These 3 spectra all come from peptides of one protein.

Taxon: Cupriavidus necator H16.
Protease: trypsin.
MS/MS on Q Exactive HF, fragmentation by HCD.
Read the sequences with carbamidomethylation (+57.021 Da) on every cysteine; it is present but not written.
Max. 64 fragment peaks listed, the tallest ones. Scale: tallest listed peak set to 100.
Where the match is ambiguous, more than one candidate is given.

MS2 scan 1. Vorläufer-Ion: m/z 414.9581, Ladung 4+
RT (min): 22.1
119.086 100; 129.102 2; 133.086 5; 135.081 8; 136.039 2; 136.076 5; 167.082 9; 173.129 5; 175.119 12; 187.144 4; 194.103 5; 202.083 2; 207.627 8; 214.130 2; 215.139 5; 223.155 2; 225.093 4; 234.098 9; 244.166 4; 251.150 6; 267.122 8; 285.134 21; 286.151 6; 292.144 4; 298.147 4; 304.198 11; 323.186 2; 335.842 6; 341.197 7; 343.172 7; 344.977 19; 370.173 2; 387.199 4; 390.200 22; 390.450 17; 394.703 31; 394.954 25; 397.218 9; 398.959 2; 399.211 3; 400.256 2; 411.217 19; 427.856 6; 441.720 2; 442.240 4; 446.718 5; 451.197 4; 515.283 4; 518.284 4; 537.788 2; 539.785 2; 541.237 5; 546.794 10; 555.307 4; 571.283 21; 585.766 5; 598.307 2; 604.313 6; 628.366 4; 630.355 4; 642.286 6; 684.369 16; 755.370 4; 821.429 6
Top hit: GREVELHLTGNM[Oxidation]ER
Match probability: 0.99
Assignments:
ion	m/z
y1	175.119
b2	214.130
y2-H2O	286.151
b3	343.172
y3-CH4SO	387.199
parent-CH4SO⁴⁺	398.959
parent-CH4SO⁴⁺ iso1	399.211
b7²⁺	411.217
b4	442.240
y3	451.197
b9²⁺	518.284
b10-H2O²⁺	537.788
b10²⁺	546.794
b5	571.283
b6	684.369
b7	821.429

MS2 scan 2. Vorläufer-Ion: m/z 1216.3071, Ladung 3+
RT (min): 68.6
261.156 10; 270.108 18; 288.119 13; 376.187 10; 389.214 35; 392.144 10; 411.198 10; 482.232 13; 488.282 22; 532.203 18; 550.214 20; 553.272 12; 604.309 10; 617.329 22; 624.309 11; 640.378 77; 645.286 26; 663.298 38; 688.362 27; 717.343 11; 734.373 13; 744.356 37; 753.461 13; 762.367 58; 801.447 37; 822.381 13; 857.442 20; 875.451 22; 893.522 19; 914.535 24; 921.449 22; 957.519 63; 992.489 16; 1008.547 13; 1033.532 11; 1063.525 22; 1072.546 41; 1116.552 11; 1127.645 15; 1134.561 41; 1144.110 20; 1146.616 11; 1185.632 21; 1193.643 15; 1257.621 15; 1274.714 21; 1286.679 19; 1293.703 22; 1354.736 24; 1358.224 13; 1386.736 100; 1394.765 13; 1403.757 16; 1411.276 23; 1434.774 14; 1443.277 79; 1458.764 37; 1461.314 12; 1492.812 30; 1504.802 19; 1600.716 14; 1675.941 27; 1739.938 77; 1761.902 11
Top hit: GTEFDLVIGESLVNFTGKPAIATTIN[Deamidated]GM[Oxidation]LPGPTLR
Match probability: 0.99
Assignments:
ion	m/z
b3-H2O	270.108
b3	288.119
internal FDL	376.187
internal EFD	392.144
b5-H2O	532.203
b5	550.214
y6	640.378
b6-H2O	645.286
b6	663.298
a7	734.373
b7-H2O	744.356
y7	753.461
b7	762.367
b8-H2O	857.442
b8	875.451
y9-CH4SO	893.522
y9	957.519
y10-CH4SO	1008.547
y10	1072.546
y22²⁺	1144.110
y11	1185.632
y23²⁺	1193.643
y12	1286.679
y25²⁺	1293.703
y27-CH4SO²⁺	1354.736
y26²⁺	1358.224
y27²⁺	1386.736
y14-CH4SO	1394.765
y28-CH4SO²⁺	1411.276
y28-NH3²⁺	1434.774
y28²⁺	1443.277
y14	1458.764
y29²⁺	1492.812
y17-CH4SO	1675.941
y17	1739.938

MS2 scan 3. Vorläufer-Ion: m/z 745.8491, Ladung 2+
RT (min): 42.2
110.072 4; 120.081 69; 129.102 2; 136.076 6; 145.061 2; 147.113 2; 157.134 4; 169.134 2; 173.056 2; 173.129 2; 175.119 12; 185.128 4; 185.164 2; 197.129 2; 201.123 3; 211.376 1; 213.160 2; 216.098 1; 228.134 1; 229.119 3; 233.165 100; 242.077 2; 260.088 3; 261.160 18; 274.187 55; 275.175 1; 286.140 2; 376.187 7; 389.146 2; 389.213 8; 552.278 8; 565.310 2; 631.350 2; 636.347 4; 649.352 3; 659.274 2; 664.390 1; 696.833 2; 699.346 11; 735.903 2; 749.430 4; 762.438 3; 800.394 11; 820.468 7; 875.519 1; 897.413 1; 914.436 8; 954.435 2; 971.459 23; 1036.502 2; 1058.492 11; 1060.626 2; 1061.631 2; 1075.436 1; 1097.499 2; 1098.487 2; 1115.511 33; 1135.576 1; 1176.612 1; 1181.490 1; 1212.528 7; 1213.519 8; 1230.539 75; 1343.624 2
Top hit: FIN[Deamidated]GSGNTFYDVR
Match probability: 0.99
Assignments:
ion	m/z
immonium F	120.081
immonium Y	136.076
internal GS	145.061
internal N[Deamidated]G	173.056
y1	175.119
internal IN[Deamidated]-CO	201.123
internal NT	216.098
internal IN[Deamidated]	229.119
a2	233.165
internal N[Deamidated]GS-H2O	242.077
internal N[Deamidated]GS	260.088
b2	261.160
y2	274.187
internal IN[Deamidated]G	286.140
b3	376.187
y3	389.213
y4	552.278
y5	699.346
y6	800.394
y7-NH3	897.413
y7	914.436
y8-NH3	954.435
y8	971.459
y9	1058.492
y10-H2O	1097.499
y10-NH3	1098.487
y10	1115.511
y11-H2O	1212.528
y11-NH3	1213.519
y11	1230.539
y12	1343.624

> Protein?
Copper resistance protein A, multi-copper oxidase (copA, Q0JZ57).

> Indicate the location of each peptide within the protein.
GTEFDLVIGESLVNFTGKPAIATTINGMLPGPTLR (64-98), FINGSGNTFYDVR (294-306), GREVELHLTGNMER (499-512).

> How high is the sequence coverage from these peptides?
62 of 614 residues; coverage 10%.